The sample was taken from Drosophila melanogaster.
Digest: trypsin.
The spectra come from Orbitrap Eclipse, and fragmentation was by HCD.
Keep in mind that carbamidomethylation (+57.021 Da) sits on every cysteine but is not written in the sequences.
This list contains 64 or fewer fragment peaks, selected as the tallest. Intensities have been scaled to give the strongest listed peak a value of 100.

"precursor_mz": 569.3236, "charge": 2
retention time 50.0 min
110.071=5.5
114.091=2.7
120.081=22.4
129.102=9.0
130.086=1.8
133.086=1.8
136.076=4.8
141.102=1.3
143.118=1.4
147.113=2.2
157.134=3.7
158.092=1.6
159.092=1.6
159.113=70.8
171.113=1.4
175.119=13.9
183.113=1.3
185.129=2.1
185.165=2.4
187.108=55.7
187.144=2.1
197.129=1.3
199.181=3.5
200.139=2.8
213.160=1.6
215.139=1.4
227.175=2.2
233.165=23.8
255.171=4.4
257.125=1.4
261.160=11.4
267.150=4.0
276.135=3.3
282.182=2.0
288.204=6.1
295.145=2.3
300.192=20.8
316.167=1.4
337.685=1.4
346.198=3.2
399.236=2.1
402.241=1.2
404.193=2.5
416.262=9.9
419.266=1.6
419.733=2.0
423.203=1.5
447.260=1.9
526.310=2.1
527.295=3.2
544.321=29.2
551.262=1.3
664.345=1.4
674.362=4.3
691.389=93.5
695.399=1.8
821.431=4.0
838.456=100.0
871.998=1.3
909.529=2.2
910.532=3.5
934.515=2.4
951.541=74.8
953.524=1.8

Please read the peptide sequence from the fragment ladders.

Precursor m/z = 569.3236, charge = 2+, neutral mass = 1136.633 Da.

Stepping through the y ions from the C-terminus, beginning from water plus a proton (19.018):
y1 175.119: +156.101 = R
y2 288.204: +113.085 = L/I
y3 416.262: +128.058 = Q
y4 544.321: +128.059 = Q
y5 691.389: +147.068 = F
y6 838.456: +147.067 = F
y7 951.541: +113.085 = L/I
Subtracting the last y ion from MH+: 186.10 = a gap, perhaps W, or S + V

Reading the b ions from the N-terminus, with a proton (1.007) as the start:
b2 187.108: +186.101 = a gap, perhaps S + V
b3 300.192: +113.084 = L/I
b4 447.260: +147.068 = F

Combined: [gap 186.101]LFFQQLR. These steps give only the mass of each gap. L stands for leucine or isoleucine, which have the same mass.

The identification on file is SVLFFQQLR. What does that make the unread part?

186.101: SV, 186.100 by calculation
Peptide mass: 1136.634 Da (calculated).

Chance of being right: 99%
What each peak is:
| m/z | ion |
|---|---|
| 175.119 | y1 |
| 288.204 | y2 |
| 416.262 | y3 |
| 544.321 | y4 |
| 691.389 | y5 |
| 346.198 | y5^2+ |
| 838.456 | y6 |
| 419.733 | y6^2+ |
| 951.541 | y7 |
| 187.108 | b2 |
| 300.192 | b3 |
| 447.260 | b4 |
| 158.092 | y1-NH3 |
| 399.236 | y3-NH3 |
| 526.310 | y4-H2O |
| 527.295 | y4-NH3 |
| 674.362 | y5-NH3 |
| 337.685 | y5-NH3^2+ |
| 821.431 | y6-NH3 |
| 934.515 | y7-NH3 |
| 282.182 | b3-H2O |
| 159.113 | a2 |
| 419.266 | a4 |
| 185.165 | int(VL-CO) |
| 213.160 | int(VL) |
| 233.165 | int(LF-CO) |
| 257.125 | int(QQ) |
| 261.160 | int(LF) |
| 267.150 | int(FF-CO) |
| 276.135 | int(FQ) |
| 295.145 | int(FF) |
| 404.193 | int(FQQ) |
| 423.203 | int(FFQ) |
| 551.262 | int(FFQQ) |
| 120.081 | imm F |